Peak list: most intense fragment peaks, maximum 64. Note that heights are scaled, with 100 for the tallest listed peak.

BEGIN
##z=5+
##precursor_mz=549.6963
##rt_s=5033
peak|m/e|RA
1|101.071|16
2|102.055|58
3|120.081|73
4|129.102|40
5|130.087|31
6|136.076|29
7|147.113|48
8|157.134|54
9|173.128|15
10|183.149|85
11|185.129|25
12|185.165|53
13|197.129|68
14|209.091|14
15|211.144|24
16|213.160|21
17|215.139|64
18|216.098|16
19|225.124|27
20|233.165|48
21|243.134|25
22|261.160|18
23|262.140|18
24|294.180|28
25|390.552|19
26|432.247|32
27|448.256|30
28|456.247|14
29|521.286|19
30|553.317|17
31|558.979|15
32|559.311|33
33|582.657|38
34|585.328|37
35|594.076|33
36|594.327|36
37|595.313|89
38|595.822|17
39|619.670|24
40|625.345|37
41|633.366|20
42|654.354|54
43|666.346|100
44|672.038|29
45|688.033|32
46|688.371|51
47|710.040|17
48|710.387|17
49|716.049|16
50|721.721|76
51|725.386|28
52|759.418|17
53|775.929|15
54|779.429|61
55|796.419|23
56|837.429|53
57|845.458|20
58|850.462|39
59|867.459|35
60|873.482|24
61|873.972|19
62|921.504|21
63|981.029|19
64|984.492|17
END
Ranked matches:
1. ELEPITTSQALQIAGRAGRFSSHFK: 90%
Share of listed intensity explained: 36%
Bonds covered: 11 of 24
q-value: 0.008
Protein match: ATP-dependent RNA helicase SUPV3L1, mitochondrial (Supv3l1, Q80YD1)
Explained peaks: y(1) +K 147.113, y(2) +F 294.180, y(14)+++ 521.286, y(15)+++ +L 558.979, y(16)++ +A 873.482, y(16)+++ 582.657, y(17)+++ +Q 625.345, y(18)++ +S 981.029, y(18)+++ 654.354, y(19)+++ +T 688.033, y(20)+++ +T 721.721, y(21)+++ +I 759.418, b(2) +EL 243.134, y(1)-H2O 129.102, y(1)-NH3 130.087, b(2)-H2O 225.124, a(1) 102.055, a(2) 215.139, Imm-Q 101.071, Imm-F 120.081, y(19)+++ iso1 688.371

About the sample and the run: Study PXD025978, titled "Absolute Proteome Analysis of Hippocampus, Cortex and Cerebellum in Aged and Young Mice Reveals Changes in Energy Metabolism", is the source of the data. Taxon: Mus musculus. The sample: strain: C57BL/10J; extract: SDS lysate, MED FASP LysC and trypsin digest. Enzyme: trypsin. Acquired on Q Exactive HF with HCD.